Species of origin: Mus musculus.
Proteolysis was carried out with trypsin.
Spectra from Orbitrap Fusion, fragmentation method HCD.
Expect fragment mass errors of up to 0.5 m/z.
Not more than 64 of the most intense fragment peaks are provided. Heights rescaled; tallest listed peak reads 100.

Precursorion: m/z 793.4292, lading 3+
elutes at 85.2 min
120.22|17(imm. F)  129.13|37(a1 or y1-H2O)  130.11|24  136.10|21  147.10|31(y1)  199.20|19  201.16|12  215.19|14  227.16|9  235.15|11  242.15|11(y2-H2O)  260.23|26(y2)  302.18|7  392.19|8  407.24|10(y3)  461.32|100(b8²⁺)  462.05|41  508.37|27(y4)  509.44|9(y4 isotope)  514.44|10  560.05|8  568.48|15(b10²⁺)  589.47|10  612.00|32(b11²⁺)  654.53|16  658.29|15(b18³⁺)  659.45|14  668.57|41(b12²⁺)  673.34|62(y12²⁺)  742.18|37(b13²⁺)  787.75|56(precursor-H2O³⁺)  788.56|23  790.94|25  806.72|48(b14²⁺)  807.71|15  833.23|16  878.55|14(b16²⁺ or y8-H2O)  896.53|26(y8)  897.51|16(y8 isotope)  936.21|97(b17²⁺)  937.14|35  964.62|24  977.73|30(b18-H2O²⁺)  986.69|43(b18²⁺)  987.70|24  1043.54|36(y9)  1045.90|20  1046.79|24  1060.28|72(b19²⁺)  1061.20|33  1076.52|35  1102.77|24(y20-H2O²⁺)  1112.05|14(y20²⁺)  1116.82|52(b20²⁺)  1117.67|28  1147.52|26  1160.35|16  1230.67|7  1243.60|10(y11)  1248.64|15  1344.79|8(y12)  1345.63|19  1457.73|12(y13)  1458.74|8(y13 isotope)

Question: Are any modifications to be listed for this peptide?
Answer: Modifications to report: none.

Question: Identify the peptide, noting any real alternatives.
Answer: RPRPLSVDLTSIFESGDTFLK (99%)

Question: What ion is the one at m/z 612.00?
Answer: The peak at m/z 612.00 is assigned to b11²⁺, which represents the first 11 residues (RPRPLSVDLTS), charge 2+.

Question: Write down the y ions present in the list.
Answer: y1, y2, y3, y4, y8, y9, y11, y12, y13 and y20.

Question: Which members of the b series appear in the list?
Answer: b8, b10, b11, b12, b13, b14, b17, b18, b19 and b20.